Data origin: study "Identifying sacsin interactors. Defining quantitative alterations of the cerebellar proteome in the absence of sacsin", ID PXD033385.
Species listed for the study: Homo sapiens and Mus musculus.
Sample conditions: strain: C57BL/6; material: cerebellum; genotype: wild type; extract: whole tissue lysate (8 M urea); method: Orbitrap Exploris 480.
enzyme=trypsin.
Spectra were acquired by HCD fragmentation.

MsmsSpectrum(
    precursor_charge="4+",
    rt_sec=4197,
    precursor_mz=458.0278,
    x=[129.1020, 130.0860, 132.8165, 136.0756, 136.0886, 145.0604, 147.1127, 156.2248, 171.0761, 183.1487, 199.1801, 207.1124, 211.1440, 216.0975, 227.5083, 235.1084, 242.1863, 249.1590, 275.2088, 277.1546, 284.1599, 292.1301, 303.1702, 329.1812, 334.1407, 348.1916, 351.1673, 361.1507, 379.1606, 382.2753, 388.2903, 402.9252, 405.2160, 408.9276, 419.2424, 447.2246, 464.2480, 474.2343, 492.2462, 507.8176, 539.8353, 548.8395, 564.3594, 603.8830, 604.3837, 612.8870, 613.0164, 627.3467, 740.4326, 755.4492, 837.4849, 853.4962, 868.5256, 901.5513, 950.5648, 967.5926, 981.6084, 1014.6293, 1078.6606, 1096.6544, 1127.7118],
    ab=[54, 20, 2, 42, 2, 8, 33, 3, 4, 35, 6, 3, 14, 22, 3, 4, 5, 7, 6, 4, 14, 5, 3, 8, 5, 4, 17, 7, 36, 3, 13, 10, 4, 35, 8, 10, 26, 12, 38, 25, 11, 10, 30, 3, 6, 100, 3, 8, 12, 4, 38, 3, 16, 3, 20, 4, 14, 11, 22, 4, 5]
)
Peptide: SGAYLIPLLERLDLKK
Reliability: 99%
Runners-up: n/a
Modified residues: none | Chemical formula: C85H145N21O23 | Theoretical neutral mass: 1828.0822 Da | Precursor mass error: -0.1 ppm | Order taken from the database: S1-G2, E10-D13
Explained peaks: {"612.8870": "y10++", "129.1020": "y1-H2O", "136.0756": "Imm-Y", "492.2462": "b5", "379.1606": "b4", "408.9276": "y10+++", "183.1487": "internal-IP-CO", "147.1127": "y1", "564.3594": "y9++", "464.2480": "a5", "507.8176": "y8++", "216.0975": "b3", "130.0860": "y1-NH3", "351.1673": "a4", "211.1440": "internal-IP", "388.2903": "y3", "474.2343": "b5-H2O", "1014.6293": "y8", "145.0604": "b2", "361.1507": "b4-H2O", "249.1590": "internal-YL-CO", "275.2088": "y2", "242.1863": "internal-LK", "292.1301": "internal-GAY", "1127.7118": "y9", "235.1084": "internal-AY", "405.2160": "internal-GAYL", "348.1916": "internal-AYL", "277.1546": "internal-YL", "603.8830": "y10-H2O++", "901.5513": "y7", "207.1124": "internal-AY-CO"}